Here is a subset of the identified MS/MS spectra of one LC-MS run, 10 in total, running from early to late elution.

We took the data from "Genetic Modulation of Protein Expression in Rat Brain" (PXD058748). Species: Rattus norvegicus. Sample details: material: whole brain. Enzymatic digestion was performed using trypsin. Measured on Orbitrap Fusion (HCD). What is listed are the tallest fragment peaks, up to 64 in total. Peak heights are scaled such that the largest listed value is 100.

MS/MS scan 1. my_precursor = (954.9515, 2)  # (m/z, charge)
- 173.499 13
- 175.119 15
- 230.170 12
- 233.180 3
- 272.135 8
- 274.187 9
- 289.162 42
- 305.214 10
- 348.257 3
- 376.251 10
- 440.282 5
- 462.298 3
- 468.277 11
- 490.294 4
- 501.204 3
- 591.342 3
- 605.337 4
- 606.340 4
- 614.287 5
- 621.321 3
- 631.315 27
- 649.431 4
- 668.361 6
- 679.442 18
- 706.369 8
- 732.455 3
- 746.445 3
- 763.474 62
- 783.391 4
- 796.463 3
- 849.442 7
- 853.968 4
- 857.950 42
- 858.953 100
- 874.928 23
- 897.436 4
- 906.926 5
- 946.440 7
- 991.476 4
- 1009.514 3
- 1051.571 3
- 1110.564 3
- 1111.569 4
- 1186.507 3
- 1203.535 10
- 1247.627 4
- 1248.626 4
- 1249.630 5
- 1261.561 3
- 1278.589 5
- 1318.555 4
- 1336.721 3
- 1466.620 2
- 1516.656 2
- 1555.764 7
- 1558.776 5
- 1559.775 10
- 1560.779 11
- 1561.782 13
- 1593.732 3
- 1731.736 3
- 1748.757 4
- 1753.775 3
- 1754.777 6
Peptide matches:
1. (tmtpro)-ANTDNGNATDINDNR, confident
Chemical formula: C68[13C]7H122N24[15N]2O32
Mass error: -0.5 ppm
Protein: Kinesin heavy chain isoform 5A (Kif5a, Q6QLM7)
Residues: 988-1002
Precursor neutral mass: 1907.888 Da
Peak identities: y2 (289.16); y5 (631.32); y1 (175.12); y11 (1203.54); b1 (376.25); intact tag (305.21); y2-NH3 (272.14); b4 (706.37); parent-NH3 2+ (946.44); b10 (1278.59); y5-NH3 (614.29); b2 (490.29); b7 (991.48); y12 (1318.56); y11-NH3 (1186.51); b10-NH3 (1261.56); a1 (348.26); a2 (462.30); y4-NH3 (501.20); b3 (591.34)

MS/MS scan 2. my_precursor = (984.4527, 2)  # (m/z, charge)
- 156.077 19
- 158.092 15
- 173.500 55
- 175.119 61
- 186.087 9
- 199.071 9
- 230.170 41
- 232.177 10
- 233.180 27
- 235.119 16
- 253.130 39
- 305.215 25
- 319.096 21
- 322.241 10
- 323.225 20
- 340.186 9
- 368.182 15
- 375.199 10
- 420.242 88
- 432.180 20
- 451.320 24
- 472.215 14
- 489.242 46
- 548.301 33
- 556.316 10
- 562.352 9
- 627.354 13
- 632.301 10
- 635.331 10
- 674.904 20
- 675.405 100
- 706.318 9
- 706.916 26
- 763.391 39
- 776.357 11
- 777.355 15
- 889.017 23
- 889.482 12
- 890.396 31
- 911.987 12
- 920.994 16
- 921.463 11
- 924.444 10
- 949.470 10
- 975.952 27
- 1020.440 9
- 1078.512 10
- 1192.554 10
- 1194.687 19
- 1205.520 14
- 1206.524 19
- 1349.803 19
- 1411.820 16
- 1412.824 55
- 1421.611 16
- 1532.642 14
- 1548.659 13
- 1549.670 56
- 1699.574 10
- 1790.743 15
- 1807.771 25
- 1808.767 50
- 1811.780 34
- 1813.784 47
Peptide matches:
1. (tmtpro)-DQSQWENASENAER, confident
Chemical formula: C74[13C]7H123N23[15N]2O32
Mass error: -1.7 ppm
Protein: Activity-dependent neuroprotector homeobox protein (Adnp, Q9JKL8)
Residues: 1044-1057
Precursor neutral mass: 1966.891 Da
Peak identities: b1 (420.24); y1 (175.12); y4 (489.24); b4 (763.39); b2 (548.30); y8 (890.40); intact tag (305.22); y10 iso1 (1206.52); y1-NH3 (158.09); y10 (1205.52); y4-NH3 (472.22); y13 (1548.66); y7 (776.36); b3 (635.33); b6 (1078.51); b5 (949.47); y3 (375.20); b7 (1192.55)

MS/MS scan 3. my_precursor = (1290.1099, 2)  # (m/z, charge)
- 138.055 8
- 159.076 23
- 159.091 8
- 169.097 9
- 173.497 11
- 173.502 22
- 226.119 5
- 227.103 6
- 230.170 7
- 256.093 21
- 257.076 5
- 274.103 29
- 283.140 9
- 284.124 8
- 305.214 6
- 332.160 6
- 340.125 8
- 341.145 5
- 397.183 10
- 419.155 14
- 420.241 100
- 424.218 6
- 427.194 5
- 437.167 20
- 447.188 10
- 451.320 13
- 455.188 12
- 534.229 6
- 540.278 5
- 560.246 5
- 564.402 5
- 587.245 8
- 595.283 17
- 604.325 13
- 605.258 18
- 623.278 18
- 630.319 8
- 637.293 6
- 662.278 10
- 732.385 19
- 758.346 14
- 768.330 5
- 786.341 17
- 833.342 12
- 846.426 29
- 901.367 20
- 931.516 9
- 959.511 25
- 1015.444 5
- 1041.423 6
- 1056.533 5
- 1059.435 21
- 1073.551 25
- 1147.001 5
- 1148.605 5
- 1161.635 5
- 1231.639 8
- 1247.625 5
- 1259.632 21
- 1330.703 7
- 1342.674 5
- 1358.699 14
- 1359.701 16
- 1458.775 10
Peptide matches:
1. (tmtpro)-DPSQNINWVVPEGGGGPAYNGM(ox), probable
Chemical formula: C106[13C]7H168N28[15N]2O37S
Mass error: -1.2 ppm
Protein: Electron transfer flavoprotein-ubiquinone oxidoreductase, mitochondrial (Etfdh, Q6UPE1)
Residues: 595-616
Precursor neutral mass: 2578.205 Da
Peak identities: b1 (420.24); b5 (846.43); b6 (959.51); b7 (1073.55); y2-CH4SO (159.08); b8 (1259.63); b4 (732.39); b9 iso1 (1359.70); b9 (1358.70); b3 (604.33); internal PEGGGG (455.19); a6 (931.52); internal GGPA (283.14); Imm-W (159.09); internal PEG (284.12); a8 (1231.64); a9 (1330.70); intact tag (305.21); internal PAY (332.16); internal PSQNI (540.28); b7-NH3 (1056.53); internal PEGG (341.15); internal PSQN (427.19); internal GPA (226.12)

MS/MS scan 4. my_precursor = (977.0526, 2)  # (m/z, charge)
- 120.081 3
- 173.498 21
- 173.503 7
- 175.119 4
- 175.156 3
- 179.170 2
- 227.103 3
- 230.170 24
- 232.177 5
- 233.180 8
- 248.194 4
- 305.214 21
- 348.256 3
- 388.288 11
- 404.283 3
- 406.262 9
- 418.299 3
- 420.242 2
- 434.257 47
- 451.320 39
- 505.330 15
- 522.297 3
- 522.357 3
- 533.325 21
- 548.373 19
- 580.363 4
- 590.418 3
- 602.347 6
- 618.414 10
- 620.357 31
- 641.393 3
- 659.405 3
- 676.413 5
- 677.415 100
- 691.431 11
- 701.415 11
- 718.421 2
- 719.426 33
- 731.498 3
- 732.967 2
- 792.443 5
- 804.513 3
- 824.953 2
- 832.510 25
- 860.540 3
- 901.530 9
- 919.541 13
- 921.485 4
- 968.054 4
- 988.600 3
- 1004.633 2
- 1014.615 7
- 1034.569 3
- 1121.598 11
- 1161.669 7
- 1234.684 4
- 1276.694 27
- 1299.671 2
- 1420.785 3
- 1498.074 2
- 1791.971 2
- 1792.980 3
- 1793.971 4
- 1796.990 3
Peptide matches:
1. (tmtpro)-EVSVISLEDPEK(tmtpro), confident
Chemical formula: C74[13C]14H147N15[15N]4O29
Mass error: -2.9 ppm
Protein: Paraneoplastic antigen Ma-like N-terminal domain-containing protein (Pnma8c, A0ABK0LFP6)
Residues: 165-176
Precursor neutral mass: 1952.091 Da
Peak identities: y3 (677.42); b1 (434.26); y1 (451.32); b4 (719.43); b3 (620.36); b9 (1276.69); b5 (832.51); b2 (533.33); intact tag (305.21); a2 (505.33); b6 (919.54); b4-H2O (701.42); a4 (691.43); y7 (1121.60); b6-H2O (901.53); a1 (406.26); b7-H2O (1014.62); b8 (1161.67); b3-H2O (602.35); y4 (792.44); y5 (921.49); y8 (1234.68); parent-H2O 2+ (968.05); y2 (580.36); y6 (1034.57); y3-H2O (659.41); y10 (1420.79); internal PE (227.10); a5 (804.51)

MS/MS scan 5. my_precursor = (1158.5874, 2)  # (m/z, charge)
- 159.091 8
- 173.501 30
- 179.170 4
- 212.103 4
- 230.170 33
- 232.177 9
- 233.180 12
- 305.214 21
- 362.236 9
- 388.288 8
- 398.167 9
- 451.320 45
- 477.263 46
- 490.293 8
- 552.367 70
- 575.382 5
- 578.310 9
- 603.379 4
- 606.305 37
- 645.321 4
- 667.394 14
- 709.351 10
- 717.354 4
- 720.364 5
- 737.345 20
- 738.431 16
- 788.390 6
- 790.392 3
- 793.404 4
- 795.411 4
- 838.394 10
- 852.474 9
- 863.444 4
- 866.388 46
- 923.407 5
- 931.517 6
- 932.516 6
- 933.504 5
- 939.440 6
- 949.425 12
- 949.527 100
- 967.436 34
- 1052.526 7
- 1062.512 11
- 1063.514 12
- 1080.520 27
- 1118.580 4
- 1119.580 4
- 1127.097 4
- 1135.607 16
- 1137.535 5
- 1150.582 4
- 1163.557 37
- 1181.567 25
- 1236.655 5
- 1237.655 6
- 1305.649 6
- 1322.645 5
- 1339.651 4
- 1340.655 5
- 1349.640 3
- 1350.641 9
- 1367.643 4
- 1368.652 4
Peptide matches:
1. (tmtpro)-GDEMETLTWPNADTK(tmtpro), confident
Chemical formula: C88[13C]14H160N20[15N]4O34S
Mass error: +0.1 ppm
Protein: Sodium-dependent phosphate transporter 1 (Slc20a1, Q9JJP0)
Residues: 444-458
Precursor neutral mass: 2315.160 Da
Peak identities: y6 (949.53); y2 (552.37); b5 (866.39); b2 (477.26); y1 (451.32); b3 (606.31); b8-H2O (1163.56); b6 (967.44); b7 (1080.52); b8 (1181.57); intact tag (305.21); b4 (737.35); y4 (738.43); y7 (1135.61); y3 (667.39); b7-H2O iso1 (1063.51); b6-H2O (949.43); b7-H2O (1062.51); a4 (709.35); a5 (838.39); b1 (362.24); a3 (578.31); y5 (852.47); internal PNAD (398.17); Imm-W (159.09); a7 (1052.53); y8 iso1 (1237.66); y6-H2O iso1 (932.52); y6-H2O (931.52); a6 (939.44); y8 (1236.66); a9 iso1 (1340.66); internal PN (212.10); a9 (1339.65); b9 iso1 (1368.65); y7-NH3 iso1 (1119.58); b9 (1367.64); y7-NH3 (1118.58); b9-H2O (1349.64)

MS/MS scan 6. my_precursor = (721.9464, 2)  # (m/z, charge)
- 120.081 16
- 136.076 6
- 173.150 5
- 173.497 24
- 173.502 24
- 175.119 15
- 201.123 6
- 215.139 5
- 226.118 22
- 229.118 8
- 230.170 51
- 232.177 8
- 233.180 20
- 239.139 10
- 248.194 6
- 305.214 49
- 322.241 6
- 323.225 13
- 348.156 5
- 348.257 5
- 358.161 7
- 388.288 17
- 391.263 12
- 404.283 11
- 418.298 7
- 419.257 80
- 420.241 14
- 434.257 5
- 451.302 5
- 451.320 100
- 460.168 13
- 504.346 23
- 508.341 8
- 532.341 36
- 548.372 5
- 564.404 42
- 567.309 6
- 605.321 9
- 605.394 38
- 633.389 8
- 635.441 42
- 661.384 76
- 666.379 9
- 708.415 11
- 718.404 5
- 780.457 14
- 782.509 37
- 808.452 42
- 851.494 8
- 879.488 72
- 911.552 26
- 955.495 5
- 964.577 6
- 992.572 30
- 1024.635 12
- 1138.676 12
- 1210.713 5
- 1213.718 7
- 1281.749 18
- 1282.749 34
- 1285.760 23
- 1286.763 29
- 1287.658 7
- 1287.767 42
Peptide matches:
1. (tmtpro)-NIEFALK(tmtpro), confident
Chemical formula: C55[13C]14H113N11[15N]4O17
Mass error: -0.5 ppm
Protein: E3 ubiquitin-protein ligase HERC2 (Herc2, A0A0G2JUC9)
Residues: 2475-2481
Precursor neutral mass: 1441.878 Da
Peak identities: y1 (451.32); b1 (419.26); b3 (661.38); b5 (879.49); intact tag (305.21); b4 (808.45); y3 (635.44); y2 (564.40); y4 (782.51); b2 (532.34); b6 (992.57); y5 (911.55); a2 (504.35); Imm-F (120.08); a4 (780.46); a1 (391.26); y6 (1024.64); a3 (633.39); a5 (851.49); a6 (964.58); internal EFA (348.16)

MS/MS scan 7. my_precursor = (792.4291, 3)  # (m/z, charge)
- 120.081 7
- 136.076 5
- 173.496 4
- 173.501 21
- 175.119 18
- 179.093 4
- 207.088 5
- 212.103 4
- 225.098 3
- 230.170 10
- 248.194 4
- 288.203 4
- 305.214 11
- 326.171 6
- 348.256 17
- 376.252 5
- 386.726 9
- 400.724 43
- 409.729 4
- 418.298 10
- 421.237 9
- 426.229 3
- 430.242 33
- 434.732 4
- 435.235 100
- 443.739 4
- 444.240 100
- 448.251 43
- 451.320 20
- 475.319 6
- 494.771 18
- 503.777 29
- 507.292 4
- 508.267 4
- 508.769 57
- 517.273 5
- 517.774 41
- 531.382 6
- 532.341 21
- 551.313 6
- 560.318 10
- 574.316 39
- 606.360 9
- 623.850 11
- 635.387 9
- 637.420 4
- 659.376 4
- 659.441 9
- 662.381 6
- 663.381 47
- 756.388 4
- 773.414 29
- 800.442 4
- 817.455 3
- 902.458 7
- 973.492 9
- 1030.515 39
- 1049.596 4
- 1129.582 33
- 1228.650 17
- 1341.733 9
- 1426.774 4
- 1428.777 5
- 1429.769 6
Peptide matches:
1. (tmtpro)-AVGMHSFLVVGAEPLDSSVR, confident
Chemical formula: C99[13C]7H172N26[15N]2O31S
Mass error: +0.6 ppm
Protein: Haloacid dehalogenase-like hydrolase domain-containing protein 3 (Hdhd3, A6J7V3)
Residues: 203-222
Precursor neutral mass: 2374.265 Da
Peak identities: b6-H2O 2+ (435.24); b6 2+ (444.24); b7-H2O 2+ (508.77); b4 (663.38); b5 2+ (400.72); y4 (448.25); b7 2+ (517.77); b8 2+ (574.32); y10 (1030.52); y4-H2O (430.24); y11 (1129.58); y7 (773.41); b3 (532.34); y1 (175.12); a1 (348.26); y12 (1228.65); b9 2+ (623.85); intact tag (305.21); y9 (973.49); y13 (1341.73); a4 (635.39); Imm-F (120.08); y8 (902.46); internal PLD (326.17); b2 (475.32); b1 (376.25); internal HS-H2O (207.09); y7-NH3 (756.39); b5 (800.44); internal HS (225.10)

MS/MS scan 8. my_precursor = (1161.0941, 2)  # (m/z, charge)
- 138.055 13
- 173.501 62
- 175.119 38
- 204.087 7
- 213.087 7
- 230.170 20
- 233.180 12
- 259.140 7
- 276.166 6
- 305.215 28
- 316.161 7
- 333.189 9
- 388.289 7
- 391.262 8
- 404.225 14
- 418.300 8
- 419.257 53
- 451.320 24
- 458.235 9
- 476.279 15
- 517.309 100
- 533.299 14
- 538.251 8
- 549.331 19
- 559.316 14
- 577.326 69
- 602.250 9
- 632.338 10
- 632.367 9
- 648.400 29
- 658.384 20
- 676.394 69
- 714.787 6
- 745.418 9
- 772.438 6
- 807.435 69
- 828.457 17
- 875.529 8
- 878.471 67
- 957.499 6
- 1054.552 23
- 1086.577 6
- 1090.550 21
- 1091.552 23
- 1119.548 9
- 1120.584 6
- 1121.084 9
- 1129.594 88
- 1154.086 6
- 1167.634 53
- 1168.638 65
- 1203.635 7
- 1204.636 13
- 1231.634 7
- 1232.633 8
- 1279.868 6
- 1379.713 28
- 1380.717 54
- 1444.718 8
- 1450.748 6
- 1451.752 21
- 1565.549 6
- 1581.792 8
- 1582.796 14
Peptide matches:
1. (tmtpro)-NGTVMAPDLPEM(ox)LDLAGTR, confident
Chemical formula: C92[13C]7H166N24[15N]2O33S2
Mass error: +0.4 ppm
Protein: Microtubule-associated protein 2 (Map2, P15146)
Residues: 802-820
Precursor neutral mass: 2320.174 Da
Peak identities: y5 (517.31); b5 (807.44); b3 (577.33); b4 (676.39); b6 (878.47); y11-CH4SO iso1 (1168.64); y11-CH4SO (1167.63); b1 (419.26); y1 (175.12); a4 (648.40); intact tag (305.22); y13-CH4SO (1379.71); b8 iso1 (1091.55); y10-CH4SO (1054.55); b8 (1090.55); b4-H2O (658.38); a3 (549.33); y8-CH4SO (828.46); b2 (476.28); b3-H2O (559.32); y4 (404.23); y15-CH4SO iso1 (1582.80); y6 (632.34); internal PEM(ox)LD (602.25); y3 (333.19); y7 (745.42); y15-CH4SO (1581.79); y11 iso1 (1232.63); a1 (391.26); b9 (1203.64); y11 (1231.63); y2-NH3 (259.14); y3-NH3 (316.16); internal PD (213.09); y14-CH4SO (1450.75); y9-CH4SO (957.50); y2 (276.17)

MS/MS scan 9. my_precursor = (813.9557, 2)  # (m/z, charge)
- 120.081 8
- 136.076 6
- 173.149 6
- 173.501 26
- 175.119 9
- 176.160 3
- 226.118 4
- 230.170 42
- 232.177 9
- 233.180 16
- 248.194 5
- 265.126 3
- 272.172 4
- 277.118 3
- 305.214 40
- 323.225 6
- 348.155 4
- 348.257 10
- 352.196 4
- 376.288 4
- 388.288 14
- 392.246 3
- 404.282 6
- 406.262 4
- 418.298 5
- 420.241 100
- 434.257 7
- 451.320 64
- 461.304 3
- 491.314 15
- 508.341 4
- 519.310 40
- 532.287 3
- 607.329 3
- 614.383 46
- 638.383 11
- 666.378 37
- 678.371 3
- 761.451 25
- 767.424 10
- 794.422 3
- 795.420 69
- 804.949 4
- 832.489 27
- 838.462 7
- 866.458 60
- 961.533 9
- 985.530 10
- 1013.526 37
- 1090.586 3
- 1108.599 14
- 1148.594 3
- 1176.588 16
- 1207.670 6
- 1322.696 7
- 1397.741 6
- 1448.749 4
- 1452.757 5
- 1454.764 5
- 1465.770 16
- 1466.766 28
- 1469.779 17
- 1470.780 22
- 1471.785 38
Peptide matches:
1. (tmtpro)-DVFEAFYK(tmtpro), confident
Chemical formula: C66[13C]14H117N11[15N]4O20
Mass error: +1.1 ppm
Precursor neutral mass: 1625.897 Da
Peak identities: b1 (420.24); b4 (795.42); y1 (451.32); b5 (866.46); y2 (614.38); intact tag (305.21); b2 (519.31); b6 (1013.53); b3 (666.38); y4 (832.49); y3 (761.45); b7 (1176.59); a2 (491.31); y6 (1108.60); a3 (638.38); a6 (985.53); a4 (767.42); y5 (961.53); Imm-F (120.08); a5 (838.46); y7 (1207.67); Imm-Y (136.08); internal FEA (348.16); parent-H2O 2+ (804.95); y6-H2O (1090.59); a7 (1148.59); a1 (392.25); internal FE (277.12)

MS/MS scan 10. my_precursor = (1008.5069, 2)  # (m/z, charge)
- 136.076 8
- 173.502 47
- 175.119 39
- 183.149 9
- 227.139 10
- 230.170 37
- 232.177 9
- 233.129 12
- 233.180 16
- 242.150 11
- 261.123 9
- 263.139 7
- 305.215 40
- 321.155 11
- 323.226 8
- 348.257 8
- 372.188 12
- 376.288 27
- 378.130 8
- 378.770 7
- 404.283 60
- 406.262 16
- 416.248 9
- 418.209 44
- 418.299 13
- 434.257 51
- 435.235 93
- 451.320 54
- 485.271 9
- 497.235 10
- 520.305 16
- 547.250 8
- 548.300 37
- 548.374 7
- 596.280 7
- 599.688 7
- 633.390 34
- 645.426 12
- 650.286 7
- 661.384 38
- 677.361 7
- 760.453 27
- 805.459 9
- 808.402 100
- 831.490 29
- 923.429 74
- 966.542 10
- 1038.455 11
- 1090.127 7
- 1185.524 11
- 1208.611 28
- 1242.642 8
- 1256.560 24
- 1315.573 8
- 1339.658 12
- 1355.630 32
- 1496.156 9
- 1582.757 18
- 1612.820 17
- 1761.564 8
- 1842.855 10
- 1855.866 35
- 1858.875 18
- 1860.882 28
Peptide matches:
1. (tmtpro)-ENIVAFDDMIEPYR, confident
Chemical formula: C84[13C]7H139N19[15N]2O28S
Mass error: -0.1 ppm
Precursor neutral mass: 2014.999 Da
Peak identities: y6 (808.40); y3 (435.24); y7 (923.43); b1 (434.26); y3-NH3 (418.21); intact tag (305.22); y1 (175.12); b3 (661.38); b2 (548.30); a3 (633.39); y11 (1355.63); b5 (831.49); b8 (1208.61); b4 (760.45); y10 (1256.56); y13 (1582.76); a1 (406.26); a2 (520.31); b9 (1339.66); internal PY-CO (233.13); y2-NH3 (321.16); y9 (1185.52); y8 (1038.46); internal PY (261.12); internal FDD (378.13); Imm-Y (136.08); y4-NH3 (547.25); y5 (677.36)